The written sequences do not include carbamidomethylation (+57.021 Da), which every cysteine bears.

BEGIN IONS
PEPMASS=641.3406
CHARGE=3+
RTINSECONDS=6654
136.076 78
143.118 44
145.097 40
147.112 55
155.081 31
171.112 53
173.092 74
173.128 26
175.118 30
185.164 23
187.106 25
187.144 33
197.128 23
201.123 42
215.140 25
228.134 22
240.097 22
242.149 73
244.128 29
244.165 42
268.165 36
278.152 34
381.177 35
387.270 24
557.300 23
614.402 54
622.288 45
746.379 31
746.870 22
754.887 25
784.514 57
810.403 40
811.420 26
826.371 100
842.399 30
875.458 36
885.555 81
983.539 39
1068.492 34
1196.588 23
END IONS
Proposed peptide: ATLQQALKELGFTQDKM (99%)
Modifications: none | Formula: C84H140N22O27S | Calculated mass: 1920.9979 Da | Matched intensity: 37% | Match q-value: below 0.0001 | Residues whose order the peaks leave open: A1-T2, L3-Q4, Q5-L7, G11-F12, T13-D15, K16-M17
Identified fragments: y2 at 278.15, y5 at 622.29, y7 at 826.37, y9 at 1068.49, y10 at 1196.59, y13++ at 754.89, y15++ at 875.46, b2 at 173.09, b9 at 983.54, y13-NH3++ at 746.38, y14-NH3++ at 810.40, b2-H2O at 155.08, b3-H2O at 268.17, a2 at 145.10

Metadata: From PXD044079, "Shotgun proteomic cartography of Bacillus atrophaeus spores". organism=Bacillus atrophaeus ATCC 9372. The sample: strain: ATCC 9372; material: spores; extract: SDS-PAGE single band, trypsin digest. Proteins were subjected to digestion with trypsin. Spectrometer: Q Exactive HF.